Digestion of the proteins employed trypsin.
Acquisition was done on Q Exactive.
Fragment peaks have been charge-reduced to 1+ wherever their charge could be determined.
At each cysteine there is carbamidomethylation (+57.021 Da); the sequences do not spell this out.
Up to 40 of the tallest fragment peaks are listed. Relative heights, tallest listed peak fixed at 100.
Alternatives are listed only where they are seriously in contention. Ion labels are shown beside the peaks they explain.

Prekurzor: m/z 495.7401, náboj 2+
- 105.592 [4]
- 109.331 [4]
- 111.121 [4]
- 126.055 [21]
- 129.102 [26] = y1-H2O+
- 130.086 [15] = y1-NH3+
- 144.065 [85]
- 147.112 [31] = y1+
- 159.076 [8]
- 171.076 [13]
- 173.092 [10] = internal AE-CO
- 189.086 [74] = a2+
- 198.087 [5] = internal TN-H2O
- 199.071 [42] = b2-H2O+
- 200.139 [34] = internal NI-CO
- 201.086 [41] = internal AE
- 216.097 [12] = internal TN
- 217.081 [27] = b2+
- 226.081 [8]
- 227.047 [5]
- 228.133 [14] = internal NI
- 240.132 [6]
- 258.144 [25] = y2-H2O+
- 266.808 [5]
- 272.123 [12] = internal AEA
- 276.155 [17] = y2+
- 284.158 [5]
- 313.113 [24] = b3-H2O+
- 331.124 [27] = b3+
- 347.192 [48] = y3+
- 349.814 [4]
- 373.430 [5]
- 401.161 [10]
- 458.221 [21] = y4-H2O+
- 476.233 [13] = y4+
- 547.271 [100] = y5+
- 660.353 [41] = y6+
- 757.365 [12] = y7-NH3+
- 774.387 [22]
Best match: DTNIAEAEK 99%
Modified residues: none
Chemical formula: C40H67N11O18
Theoretical neutral mass: 989.4666 Da
Intensity explained: 76%
Bond coverage: 7 of 8
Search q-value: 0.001
Precursor neutral mass: 989.466 Da
Order not fixed by the main ion series: D1-T2